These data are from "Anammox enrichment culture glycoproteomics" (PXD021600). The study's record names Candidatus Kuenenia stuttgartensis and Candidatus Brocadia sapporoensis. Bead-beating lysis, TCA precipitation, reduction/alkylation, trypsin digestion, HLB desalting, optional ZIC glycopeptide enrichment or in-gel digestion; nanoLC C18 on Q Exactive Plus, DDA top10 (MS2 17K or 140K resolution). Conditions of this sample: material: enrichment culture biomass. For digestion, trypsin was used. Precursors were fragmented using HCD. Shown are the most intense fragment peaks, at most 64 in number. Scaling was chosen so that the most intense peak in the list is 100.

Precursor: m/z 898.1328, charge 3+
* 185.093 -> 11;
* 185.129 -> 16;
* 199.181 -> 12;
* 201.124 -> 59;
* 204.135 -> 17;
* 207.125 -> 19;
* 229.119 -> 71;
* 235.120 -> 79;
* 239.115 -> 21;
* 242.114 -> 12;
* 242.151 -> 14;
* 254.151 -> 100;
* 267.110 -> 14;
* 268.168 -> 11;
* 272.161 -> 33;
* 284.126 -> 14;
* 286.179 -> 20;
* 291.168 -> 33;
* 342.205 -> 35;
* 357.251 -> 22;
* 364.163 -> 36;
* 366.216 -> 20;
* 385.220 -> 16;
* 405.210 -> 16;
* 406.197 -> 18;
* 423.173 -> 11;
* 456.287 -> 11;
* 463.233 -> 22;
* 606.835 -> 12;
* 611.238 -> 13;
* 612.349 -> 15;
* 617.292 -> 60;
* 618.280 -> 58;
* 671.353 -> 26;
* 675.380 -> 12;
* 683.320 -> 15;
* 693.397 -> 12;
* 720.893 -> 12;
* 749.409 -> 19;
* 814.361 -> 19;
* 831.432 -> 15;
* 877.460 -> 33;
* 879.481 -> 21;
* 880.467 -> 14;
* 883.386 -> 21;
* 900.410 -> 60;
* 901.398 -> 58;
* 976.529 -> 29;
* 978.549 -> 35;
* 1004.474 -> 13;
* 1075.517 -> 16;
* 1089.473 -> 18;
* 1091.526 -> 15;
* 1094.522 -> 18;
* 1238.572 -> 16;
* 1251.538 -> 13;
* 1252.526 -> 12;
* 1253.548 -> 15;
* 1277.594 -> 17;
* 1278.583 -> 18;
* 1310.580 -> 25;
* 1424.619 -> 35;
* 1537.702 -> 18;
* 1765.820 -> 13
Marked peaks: y(3) (385.22) | y(5) (612.35) | y(6) (749.41) | y(10) (1253.55) | y(11) (1310.58) | y(12) (1424.62) | y(13) (1537.70) | y(15) (1765.82) | b(2) (201.12) | b(3) (272.16) | y(10)-H2O^2+ (618.28) | b(3)-H2O (254.15) | LAG internal (242.15) | TAI-H2O internal (268.17) | TAI internal (286.18) | DLL internal (342.21)
Possible sequences:
* VTAILAGTTVDLLNGDEEMHNIHTK (0.90)
Error: +8.5 ppm
Matched intensity: 31%
Bonds covered: 10 of 24
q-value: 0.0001
Taxon: Kuenenia stuttgartiensis